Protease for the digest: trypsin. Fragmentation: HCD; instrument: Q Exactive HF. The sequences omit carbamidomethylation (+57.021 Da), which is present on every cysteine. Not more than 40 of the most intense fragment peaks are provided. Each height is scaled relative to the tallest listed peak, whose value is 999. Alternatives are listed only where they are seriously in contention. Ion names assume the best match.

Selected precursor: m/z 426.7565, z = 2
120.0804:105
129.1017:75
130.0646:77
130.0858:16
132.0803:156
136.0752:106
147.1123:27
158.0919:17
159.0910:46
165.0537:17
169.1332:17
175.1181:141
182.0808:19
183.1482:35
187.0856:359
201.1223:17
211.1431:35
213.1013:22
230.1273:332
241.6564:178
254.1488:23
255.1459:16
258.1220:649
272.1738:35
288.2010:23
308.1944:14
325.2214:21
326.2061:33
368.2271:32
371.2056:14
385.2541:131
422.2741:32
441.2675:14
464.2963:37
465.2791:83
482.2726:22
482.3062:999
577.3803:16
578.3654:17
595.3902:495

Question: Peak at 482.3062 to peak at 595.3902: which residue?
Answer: It works out to 113.0840, which fits leucine or isoleucine (L/I) (residue mass 113.0841).

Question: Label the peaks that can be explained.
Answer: 158.0919 y1-NH3 | 159.0910 Imm-W | 175.1181 y1 | 183.1482 int. LP-CO | 211.1431 int. LP | 230.1273 a2 | 241.6564 y4++ | 258.1220 b2 | 288.2010 y2 | 308.1944 int. LPP | 368.2271 y3-NH3 | 371.2056 b3 | 385.2541 y3 | 464.2963 y4-H2O | 465.2791 y4-NH3 | 482.3062 y4 | 578.3654 y5-NH3 | 595.3902 y5

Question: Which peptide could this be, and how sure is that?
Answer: AWLPPLR [99%]

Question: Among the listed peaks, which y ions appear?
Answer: y1, y2, y3, y4 and y5.

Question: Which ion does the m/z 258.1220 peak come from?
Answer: mz=258.1220; ion=b2; description=the first 2 residues (AW), charge 1+

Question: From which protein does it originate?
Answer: Titin (Ttn, A2ASS6), residues 20607 to 20613.